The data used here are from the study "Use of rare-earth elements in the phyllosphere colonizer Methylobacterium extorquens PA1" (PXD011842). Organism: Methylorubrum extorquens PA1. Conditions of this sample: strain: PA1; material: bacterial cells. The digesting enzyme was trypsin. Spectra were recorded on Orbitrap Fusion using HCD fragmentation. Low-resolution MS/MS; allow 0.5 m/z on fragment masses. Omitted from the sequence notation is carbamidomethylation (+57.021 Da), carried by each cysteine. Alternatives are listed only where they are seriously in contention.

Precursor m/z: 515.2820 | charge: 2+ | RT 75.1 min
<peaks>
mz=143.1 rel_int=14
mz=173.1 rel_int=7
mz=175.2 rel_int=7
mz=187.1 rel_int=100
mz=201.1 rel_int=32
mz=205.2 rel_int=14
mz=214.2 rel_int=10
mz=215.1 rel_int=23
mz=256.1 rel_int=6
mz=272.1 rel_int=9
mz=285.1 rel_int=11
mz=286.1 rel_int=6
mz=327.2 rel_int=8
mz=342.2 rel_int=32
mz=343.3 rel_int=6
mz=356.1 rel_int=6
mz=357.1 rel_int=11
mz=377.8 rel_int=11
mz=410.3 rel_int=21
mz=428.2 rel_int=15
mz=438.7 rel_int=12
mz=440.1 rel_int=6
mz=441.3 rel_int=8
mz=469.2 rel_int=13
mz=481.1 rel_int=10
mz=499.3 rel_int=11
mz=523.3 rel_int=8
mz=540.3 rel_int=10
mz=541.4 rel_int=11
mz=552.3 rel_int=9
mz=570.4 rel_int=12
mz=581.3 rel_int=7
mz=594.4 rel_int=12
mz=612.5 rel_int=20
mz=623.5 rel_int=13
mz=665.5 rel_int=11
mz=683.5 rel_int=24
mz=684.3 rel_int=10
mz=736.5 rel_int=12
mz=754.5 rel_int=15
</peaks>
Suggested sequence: TLAAAIAAAAEG, very strong
PTMs: none; Formula: C44H76N12O16; Theoretical neutral mass: 1028.5502 Da; Matched intensity: 53%; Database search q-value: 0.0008; Protein: Response regulator (BK022_19135, A0A1S1P2M2); Species: Methylorubrum extorquens; Stretches of unproven order: T1-L2, E11-G12
Fragment matches: 187.1: a2+ | 205.2: y2+ | 215.1: b2+ | 357.1: b4+ | 410.3: b5-H2O+ | 428.2: b5+ | 523.3: b6-H2O+ | 541.4: b6+ | 594.4: b7-H2O+ | 612.5: b7+ | 665.5: b8-H2O+ | 683.5: b8+ | 684.3: b8+ isotope | 736.5: b9-H2O+ | 754.5: b9+